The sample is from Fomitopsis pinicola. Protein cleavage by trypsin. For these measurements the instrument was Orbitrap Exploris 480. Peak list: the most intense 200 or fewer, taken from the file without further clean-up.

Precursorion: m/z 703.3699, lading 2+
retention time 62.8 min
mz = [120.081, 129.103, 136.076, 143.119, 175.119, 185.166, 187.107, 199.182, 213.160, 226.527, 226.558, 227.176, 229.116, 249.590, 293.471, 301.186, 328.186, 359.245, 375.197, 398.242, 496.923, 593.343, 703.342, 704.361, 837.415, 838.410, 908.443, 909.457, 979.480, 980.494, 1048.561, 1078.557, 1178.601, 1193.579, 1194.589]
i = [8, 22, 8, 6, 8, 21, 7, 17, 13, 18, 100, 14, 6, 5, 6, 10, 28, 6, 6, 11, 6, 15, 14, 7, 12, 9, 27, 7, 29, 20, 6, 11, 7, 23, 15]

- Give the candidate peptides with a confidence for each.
  VLDVAAEDAYALR
Probability: 0.99

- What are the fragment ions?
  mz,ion
175.119,y1
359.245,y3
593.343,y5
837.415,y7
908.443,y8
979.480,y9
1078.557,y10
1193.579,y11
213.160,b2
328.186,b3
185.166,a2
229.116,int. LD
136.076,imm(Y)
1194.589,y11+i